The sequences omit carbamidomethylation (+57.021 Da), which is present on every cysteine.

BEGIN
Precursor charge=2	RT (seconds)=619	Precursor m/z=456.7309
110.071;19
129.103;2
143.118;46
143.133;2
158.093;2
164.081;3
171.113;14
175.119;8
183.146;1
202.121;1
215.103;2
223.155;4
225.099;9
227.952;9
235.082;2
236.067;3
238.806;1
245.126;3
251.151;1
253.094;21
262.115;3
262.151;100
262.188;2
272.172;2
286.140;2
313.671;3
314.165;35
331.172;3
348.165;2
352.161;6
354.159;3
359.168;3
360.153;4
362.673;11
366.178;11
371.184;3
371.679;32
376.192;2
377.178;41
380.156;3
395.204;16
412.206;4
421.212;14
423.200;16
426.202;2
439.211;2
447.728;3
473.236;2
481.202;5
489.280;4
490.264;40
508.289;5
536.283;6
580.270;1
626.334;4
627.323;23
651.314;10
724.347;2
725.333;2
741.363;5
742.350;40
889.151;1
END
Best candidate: AVDHIN(deam)SR
Certainty: very high, 99%
Modified residues: deamidation on N6; Molecular formula: C37H61N13O14; Bonds covered: 7 of 7; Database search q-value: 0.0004; Protein: Gamma-enolase (Eno2, P17183); Position in protein: 65-72; Taxon: Mus musculus; Neutral mass: 911.447 Da; Stretches of unproven order: none
Matched peaks: 175.119 is y1, 262.151 is y2, 377.178 is y3, 490.264 is y4, 627.323 is y5, 314.165 is y5++, 742.350 is y6, 371.679 is y6++, 421.212 is y7++, 171.113 is b2, 286.140 is b3, 423.200 is b4, 536.283 is b5, 651.314 is b6, 158.093 is y1-NH3, 245.126 is y2-NH3, 359.168 is y3-H2O, 360.153 is y3-NH3, 473.236 is y4-NH3, 362.673 is y6-H2O++, 412.206 is y7-H2O++, 143.118 is a2, 395.204 is a4, 508.289 is a5, 447.728 is prec-H2O++, 215.103 is int VD, 223.155 is int HI-CO, 225.099 is int DH-CO, 251.151 is int HI, 253.094 is int DH, 352.161 is int VDH, 366.178 is int DHI, 481.202 is int DHIN(deam), 110.071 is imm. H

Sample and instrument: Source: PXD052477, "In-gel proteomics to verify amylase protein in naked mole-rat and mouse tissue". The study's record names Mus musculus and Heterocephalus glaber. Conditions of this sample: extract: in-gel tryptic digest. The digestion used trypsin. Measured on Orbitrap Exploris 480 (HCD).